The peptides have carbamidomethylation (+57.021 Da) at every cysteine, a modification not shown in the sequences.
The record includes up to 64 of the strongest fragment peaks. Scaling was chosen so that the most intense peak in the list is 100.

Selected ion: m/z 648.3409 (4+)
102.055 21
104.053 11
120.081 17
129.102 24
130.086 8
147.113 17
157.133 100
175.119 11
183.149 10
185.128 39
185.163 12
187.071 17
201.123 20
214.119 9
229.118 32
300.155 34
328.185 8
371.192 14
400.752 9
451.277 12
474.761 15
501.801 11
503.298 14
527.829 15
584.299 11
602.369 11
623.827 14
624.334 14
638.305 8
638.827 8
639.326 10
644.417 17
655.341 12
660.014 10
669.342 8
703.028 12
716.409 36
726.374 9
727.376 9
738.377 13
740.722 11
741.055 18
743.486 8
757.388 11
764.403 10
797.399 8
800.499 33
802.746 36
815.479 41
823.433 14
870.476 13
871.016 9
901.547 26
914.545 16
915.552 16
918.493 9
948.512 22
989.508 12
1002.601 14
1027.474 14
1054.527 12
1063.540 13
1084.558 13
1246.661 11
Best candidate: ALDALEGFKGDNIDETTGVDIIKR, high, 99%
PTMs: none
Molecular formula: C112H184N30O40
Precursor mass error: +2.3 ppm
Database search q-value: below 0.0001
Organism: Bacteroides intestinalis
Measured neutral mass: 2589.334 Da
Order taken from the database: A1-L2, G7-K9, G10-I13, D14-E15, D20-K23
Annotation: 175.12 [y_1 +R], 644.42 [y_5], 743.49 [y_6 +V], 800.50 [y_7 +G], 400.75 [y_7^2], 901.55 [y_8 +T], 451.28 [y_8^2], 1002.60 [y_9 +T], 501.80 [y_9^2], 1246.66 [y_11 +DE], 623.83 [y_11^2], 823.43 [y_15^2], 989.51 [y_18^2 +GFK], 660.01 [y_18^3], 703.03 [y_19^3 +E], 740.72 [y_20^3 +L], 764.40 [y_21^3 +A], 802.75 [y_22^3 +D], 185.13 [b_2 +AL], 300.16 [b_3 +D], 371.19 [b_4 +A], 157.13 [a_2], 187.07 [int(DA)], 328.19 [int(VDI)], 102.06 [E immonium], 120.08 [F immonium], 624.33 [y_11^2 M+1], 741.06 [y_20^3 M+1]
Probably mixed in: VELQNAANGEVVNVGWIK, 3+, precursor 647.34. Ions: 147.11 [y_1], 229.12 [b_2], 503.30 [y_4], 602.37 [y_5], 655.34 [b_6], 716.41 [y_6], 726.37 [b_7], 815.48 [y_7], 914.55 [y_8]

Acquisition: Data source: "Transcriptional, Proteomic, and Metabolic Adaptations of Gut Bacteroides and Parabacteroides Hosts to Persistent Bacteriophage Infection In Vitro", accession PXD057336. The enzyme used for digestion was trypsin. Instrument: Orbitrap Exploris 480, HCD.